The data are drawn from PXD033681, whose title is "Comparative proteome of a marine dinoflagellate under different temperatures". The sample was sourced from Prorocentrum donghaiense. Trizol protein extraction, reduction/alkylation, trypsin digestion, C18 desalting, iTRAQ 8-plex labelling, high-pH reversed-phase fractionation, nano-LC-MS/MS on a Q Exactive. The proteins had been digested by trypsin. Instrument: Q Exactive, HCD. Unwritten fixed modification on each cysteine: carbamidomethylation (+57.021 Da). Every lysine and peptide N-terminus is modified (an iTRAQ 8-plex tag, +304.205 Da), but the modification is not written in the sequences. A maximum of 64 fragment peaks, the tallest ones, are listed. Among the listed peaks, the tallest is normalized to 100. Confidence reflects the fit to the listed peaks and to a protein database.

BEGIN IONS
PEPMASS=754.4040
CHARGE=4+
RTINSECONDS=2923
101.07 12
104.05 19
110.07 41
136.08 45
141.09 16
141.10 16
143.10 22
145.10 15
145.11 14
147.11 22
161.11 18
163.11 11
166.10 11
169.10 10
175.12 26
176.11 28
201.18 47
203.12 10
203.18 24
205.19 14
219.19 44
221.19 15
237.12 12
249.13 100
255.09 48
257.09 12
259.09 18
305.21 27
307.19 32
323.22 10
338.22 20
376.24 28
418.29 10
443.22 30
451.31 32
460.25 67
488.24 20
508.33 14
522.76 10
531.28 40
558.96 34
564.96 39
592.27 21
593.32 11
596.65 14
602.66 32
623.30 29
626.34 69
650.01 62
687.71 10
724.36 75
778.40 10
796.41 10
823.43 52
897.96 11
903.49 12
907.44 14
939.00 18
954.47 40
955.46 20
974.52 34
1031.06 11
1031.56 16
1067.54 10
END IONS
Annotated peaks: y1 175.12 | y4 460.25 | y5 623.30 | y6 724.36 | y7 823.43 | y8 954.47 | y9 1067.54 | b1 376.24 | b4 778.40 | b5 907.44 | b6^2 522.76 | b8^2 796.41 | b8^3 531.28 | b9^3 564.96 | b10^2 903.49 | b10^3 602.66 | b11^2 939.00 | b11^3 626.34 | b12^2 974.52 | b12^3 650.01 | b13^2 1031.06 | b13^3 687.71 | y4-NH3 443.22 | internal EE 259.09 | M immonium 104.05 | H immonium 110.07 | Y immonium 136.08 | intact tag 305.21 | b13^2 isotope 1031.56
Sequence: ALCEEHKDTLAALMVTYPSTR
Est. probability: 99%
Error: +1.4 ppm; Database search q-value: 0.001; Precursor neutral mass: 3013.587 Da